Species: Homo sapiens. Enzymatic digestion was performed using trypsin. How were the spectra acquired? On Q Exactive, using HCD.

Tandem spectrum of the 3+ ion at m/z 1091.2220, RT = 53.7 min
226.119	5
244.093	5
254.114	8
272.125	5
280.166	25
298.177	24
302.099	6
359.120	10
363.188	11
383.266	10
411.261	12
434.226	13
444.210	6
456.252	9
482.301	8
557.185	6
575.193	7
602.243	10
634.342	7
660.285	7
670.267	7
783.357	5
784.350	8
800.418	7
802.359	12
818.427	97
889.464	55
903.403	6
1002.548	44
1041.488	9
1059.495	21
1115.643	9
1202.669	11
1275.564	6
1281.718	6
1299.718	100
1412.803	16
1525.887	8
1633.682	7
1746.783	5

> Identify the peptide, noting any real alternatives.
DKDQDSITGVSEN(+0.98)GEGIILPSIIAPSSLASEK
Certainty: 90%

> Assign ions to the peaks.
y3 (363.188), y4 (434.226), y6 (634.342), y8 (818.427), y9 (889.464), y10 (1002.548), y11 (1115.643), y12 (1202.669), y13 (1299.718), y14 (1412.803), y15 (1525.887), b5 (602.243), b7 (802.359), b8 (903.403), b10 (1059.495), b12 (1275.564), b16 (1633.682), b17 (1746.783), y8-H2O (800.418), y13-H2O (1281.718), b2-H2O (226.119), b7-H2O (784.350), b10-H2O (1041.488), internal DQ (244.093), internal PSS-H2O (254.114), internal PSS (272.125), internal LPS-H2O (280.166), internal LPS (298.177), internal EN(+0.98)G (302.099), internal DQD (359.120), internal ILPS (411.261), internal QDSI (444.210), internal PSIIA (482.301)